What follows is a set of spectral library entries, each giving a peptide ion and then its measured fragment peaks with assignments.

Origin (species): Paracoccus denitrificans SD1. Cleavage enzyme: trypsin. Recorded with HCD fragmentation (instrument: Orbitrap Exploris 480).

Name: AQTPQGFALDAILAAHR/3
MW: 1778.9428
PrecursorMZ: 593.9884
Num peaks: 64
136.0754 70
157.1333 47
165.7880 44
166.0499 51
171.1123 48
175.1186 300 y1
183.0767 379 b2-NH3
198.1236 48 internal-PQ-CO
199.1803 86
200.1029 999 b2
201.1227 47
213.0859 44
222.0857 50
226.1194 283 internal-PQ
271.1397 73
282.1443 154
283.1387 65 b3-H2O
284.1227 74 b3-NH3
284.1717 62 y5^2
285.0084 43
299.0593 43
300.1517 47
301.1512 256 b3
312.1773 71 y2
325.1870 89
351.0288 41
353.1823 345
355.0689 198
356.0705 231
370.2086 59
371.1926 48 internal-ALDA
383.2159 278 y3
402.2112 43
430.2057 74 internal-PQGF
454.2516 551 y4
481.2396 154
493.9416 72 y14^3
501.2477 62 internal-PQGFA
567.3355 785 y5
576.3141 43
584.2726 41
614.3298 54 internal-PQGFAL
628.3474 46
680.4177 242 y6
682.8666 50 y13-H2O^2
683.3648 72 y13-NH3^2
697.3669 66
708.3784 46
722.8811 89
729.3561 162
740.4056 756 y14^2
751.4592 223 y7
761.4474 42
790.9305 182 y15^2
791.4249 210 y15^2 iso1
801.3931 41 b8
866.4806 316 y8
979.5690 234 y9
1014.5175 54
1050.5980 274 y10
1083.5109 49 b11-NH3
1198.6571 55
1254.6984 339 y12
1382.7473 48 y13
Probability correct: 99%